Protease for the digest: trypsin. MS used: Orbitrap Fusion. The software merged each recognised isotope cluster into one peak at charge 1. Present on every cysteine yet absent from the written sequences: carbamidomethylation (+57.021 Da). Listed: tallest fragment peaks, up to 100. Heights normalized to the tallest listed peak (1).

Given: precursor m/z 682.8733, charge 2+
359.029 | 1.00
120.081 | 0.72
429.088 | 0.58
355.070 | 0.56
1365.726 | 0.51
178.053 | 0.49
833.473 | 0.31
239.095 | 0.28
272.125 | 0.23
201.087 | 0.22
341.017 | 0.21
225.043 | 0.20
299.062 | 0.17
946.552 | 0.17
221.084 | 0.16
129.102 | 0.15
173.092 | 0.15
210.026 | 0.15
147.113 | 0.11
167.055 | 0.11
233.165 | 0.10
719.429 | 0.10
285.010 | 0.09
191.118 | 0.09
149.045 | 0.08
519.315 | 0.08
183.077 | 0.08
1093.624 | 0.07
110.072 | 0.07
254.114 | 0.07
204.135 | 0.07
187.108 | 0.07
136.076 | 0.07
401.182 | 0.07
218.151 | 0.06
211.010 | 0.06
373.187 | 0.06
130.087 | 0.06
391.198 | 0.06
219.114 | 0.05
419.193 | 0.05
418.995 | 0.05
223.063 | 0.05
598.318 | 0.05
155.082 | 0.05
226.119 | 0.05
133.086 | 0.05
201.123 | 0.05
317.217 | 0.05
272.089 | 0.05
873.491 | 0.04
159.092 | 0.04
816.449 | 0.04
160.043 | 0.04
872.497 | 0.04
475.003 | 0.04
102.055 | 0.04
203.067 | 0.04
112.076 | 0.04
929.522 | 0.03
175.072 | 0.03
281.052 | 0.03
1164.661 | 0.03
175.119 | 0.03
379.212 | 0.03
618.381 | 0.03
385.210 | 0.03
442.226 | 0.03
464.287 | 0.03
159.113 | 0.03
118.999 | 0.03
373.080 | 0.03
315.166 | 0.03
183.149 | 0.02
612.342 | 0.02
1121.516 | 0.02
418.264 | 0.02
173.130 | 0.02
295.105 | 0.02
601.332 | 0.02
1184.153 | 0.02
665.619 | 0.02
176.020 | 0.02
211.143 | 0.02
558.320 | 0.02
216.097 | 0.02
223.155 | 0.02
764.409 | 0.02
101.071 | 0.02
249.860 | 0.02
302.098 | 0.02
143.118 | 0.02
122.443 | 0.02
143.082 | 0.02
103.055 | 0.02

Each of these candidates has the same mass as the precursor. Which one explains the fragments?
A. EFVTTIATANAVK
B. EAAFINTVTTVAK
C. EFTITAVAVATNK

B, sequence EAAFINTVTTVAK.

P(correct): 0.99
Annotated peaks: 147.113 (y1) | 218.151 (y2) | 317.217 (y3) | 418.264 (y4) | 519.315 (y5) | 618.381 (y6) | 719.429 (y7) | 833.473 (y8) | 946.552 (y9) | 1093.624 (y10) | 1164.661 (y11) | 201.087 (b2) | 272.125 (b3) | 419.193 (b4) | 129.102 (y1-18) | 130.087 (y1-17) | 201.123 (y2-17) | 816.449 (y8-17) | 929.522 (y9-17) | 183.077 (b2-18) | 254.114 (b3-18) | 401.182 (b4-18) | 102.055 (a1) | 173.092 (a2) | 391.198 (a4) | 315.166 (internal NTV) | 120.081 (imm(F))